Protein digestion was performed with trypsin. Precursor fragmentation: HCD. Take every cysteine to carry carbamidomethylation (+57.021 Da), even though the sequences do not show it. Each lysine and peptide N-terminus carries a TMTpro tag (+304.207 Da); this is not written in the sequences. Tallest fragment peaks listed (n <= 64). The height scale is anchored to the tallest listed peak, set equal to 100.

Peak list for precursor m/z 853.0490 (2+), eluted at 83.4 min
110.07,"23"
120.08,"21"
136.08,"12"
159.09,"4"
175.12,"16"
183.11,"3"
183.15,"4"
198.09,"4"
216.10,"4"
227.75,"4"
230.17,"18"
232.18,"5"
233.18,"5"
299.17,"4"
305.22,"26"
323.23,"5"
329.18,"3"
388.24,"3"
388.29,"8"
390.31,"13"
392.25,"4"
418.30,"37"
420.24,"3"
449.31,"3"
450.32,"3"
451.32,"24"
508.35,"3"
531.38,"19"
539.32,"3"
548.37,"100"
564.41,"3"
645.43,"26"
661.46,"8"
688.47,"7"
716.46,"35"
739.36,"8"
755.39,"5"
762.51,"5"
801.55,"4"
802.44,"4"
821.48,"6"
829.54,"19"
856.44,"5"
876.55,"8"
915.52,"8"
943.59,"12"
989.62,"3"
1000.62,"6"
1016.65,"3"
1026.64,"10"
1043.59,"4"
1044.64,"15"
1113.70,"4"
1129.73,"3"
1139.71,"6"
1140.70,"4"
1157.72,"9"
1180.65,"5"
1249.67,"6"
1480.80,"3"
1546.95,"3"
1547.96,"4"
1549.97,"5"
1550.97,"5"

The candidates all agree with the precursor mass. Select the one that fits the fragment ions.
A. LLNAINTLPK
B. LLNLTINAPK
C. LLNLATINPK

Answer: A
Matched b and y ions per candidate: 14 for A, 6 for B and 8 for C.

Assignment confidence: secure, 99%
Explained peaks:
548.37 y2
418.30 b1
716.46 b4
305.22 tag ion
645.43 b3
451.32 y1
531.38 b2
829.54 b5
1044.64 b7
390.31 a1
943.59 b6
1026.64 b7-H2O
1157.72 b8
876.55 y5
661.46 y3
688.47 a4
1139.71 b8-H2O
762.51 y4
1140.70 b8-NH3
299.17 LNA internal
198.09 NT-H2O internal
801.55 a5
216.10 NT internal
329.18 INT internal
1016.65 a7
1129.73 a8
989.62 y6